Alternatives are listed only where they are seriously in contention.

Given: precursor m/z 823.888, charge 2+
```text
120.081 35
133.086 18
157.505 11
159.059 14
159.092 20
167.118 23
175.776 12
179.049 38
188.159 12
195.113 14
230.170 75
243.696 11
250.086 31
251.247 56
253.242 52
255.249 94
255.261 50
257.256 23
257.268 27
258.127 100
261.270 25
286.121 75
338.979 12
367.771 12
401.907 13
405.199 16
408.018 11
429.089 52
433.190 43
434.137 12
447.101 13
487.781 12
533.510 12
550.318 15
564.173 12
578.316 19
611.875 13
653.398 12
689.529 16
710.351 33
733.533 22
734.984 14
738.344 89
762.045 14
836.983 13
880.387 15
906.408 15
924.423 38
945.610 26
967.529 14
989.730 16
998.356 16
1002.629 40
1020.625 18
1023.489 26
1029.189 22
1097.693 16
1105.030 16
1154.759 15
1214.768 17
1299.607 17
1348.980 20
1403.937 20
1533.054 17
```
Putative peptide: (tmt)-YGQC(cam)WVFAGVAC(cam) (prob. 0.99)
PTMs: a TMT 6/10/11-plex tag on the N-terminus, carbamidomethylation on C4 and carbamidomethylation on C12; Theoretical neutral mass: 1645.7584 Da; Bonds covered: 6 of 11; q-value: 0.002; Protein: protein-glutamine gamma-glutamyltransferase (A0A3Q2CZ39); Organism: Cyprinodon variegatus; Order not shown by the fragments: Y1-Q3, F7-V10
Annotated peaks:
120.081  immonium F
159.092  immonium W
179.049  y1
230.170  tag ion
250.086  y2
550.318  a3
578.316  b3
710.351  a4
738.344  b4
906.408  b5-H2O
924.423  b5
1023.489  b6

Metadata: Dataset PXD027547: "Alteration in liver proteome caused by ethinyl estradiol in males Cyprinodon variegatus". The sample analysed here came from Cyprinodon variegatus. Conditions of this sample: run type: fraction series; material: liver; sex: male; TMT mix: 5 ethinyl estradiol 100 ng/L pools and 5 solvent control (DMSO) pools; time: 7 days exposure. Digestion of the proteins employed trypsin. Run on LTQ Orbitrap Elite.